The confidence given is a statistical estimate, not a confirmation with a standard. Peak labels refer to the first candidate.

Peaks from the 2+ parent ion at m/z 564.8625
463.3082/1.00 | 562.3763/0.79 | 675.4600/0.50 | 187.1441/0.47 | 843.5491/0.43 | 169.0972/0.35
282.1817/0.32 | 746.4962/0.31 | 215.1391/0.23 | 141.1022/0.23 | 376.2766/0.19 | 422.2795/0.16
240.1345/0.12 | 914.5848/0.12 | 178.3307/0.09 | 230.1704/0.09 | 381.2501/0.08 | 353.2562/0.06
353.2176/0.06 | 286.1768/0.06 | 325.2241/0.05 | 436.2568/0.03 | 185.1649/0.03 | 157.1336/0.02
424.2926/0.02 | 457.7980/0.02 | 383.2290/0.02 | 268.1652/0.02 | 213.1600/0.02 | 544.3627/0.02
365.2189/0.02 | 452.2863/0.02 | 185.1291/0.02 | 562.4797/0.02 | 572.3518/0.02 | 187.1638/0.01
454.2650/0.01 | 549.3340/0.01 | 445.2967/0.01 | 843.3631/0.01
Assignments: y1 +K(tmt) (376.2766), y2 +S (463.3082), y3 +V (562.3763), y4 +L (675.4600), y5 +A (746.4962), y6 +P (843.5491), y6²⁺ (422.2795), y7 +A (914.5848), y7²⁺ (457.7980), b2 +TI (215.1391), b3 +A (286.1768), b4 +P (383.2290), b5 +A (454.2650), y2-H2O (445.2967), y3-H2O (544.3627), b3-H2O (268.1652), b4-H2O (365.2189), b5-H2O (436.2568), b6-H2O (549.3340), a2 (187.1441), internal AP-CO (141.1022), internal IA-CO (157.1336), internal AP (169.0972), internal IA (185.1291), internal LV-CO (185.1649), internal LV (213.1600), internal APA (240.1345), internal IAP (282.1817), internal IAPA (353.2176), internal PALV (381.2501), cleaved tag (230.1704)
Sequences that fit: {"TIAPALVSK(tmt)": "very high, 99%"}
Modified residues: a TMT 6/10/11-plex tag on K9 | Calculated monoisotopic mass: 1127.7117 Da | Precursor error: -1.1 ppm | Share of listed intensity explained: 95% | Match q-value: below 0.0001 | Protein's organism: Homo sapiens | Precursor neutral mass: 1127.710 Da | Stretches of unproven order: T1-I2

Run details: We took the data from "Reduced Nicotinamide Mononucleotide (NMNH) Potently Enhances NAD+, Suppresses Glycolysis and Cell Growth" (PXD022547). Organism(s): Homo sapiens. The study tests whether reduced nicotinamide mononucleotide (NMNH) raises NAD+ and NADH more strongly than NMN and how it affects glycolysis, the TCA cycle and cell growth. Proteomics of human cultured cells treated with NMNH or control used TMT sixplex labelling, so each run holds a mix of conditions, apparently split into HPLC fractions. The protease used was trypsin. Setup: Orbitrap Fusion Lumos, HCD.